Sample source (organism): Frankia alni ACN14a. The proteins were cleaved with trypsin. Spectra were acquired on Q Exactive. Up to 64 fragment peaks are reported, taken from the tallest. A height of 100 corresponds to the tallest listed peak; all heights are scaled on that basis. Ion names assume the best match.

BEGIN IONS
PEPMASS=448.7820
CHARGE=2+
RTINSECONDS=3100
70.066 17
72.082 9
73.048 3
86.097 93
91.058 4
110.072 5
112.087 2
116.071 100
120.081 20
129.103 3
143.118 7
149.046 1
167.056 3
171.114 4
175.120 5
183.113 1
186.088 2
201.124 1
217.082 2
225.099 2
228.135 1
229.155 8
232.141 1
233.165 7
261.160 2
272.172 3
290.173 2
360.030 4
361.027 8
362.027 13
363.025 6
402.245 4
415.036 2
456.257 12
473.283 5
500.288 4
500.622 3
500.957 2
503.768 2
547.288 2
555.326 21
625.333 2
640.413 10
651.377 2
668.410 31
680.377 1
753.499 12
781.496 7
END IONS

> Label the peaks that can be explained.
116.071	y1 +P
229.155	y2 +L
456.257	b4
555.326	b5 +V
668.410	b6 +L
781.496	b7 +L
640.413	a6
753.499	a7
70.066	imm. P
72.082	imm. V
86.097	imm. L/I
112.087	imm. R-17

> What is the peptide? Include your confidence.
RLADVLLP, 0.98

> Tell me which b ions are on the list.
b4, b5, b6 and b7.

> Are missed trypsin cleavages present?
The number of missed sites is 1: after R1.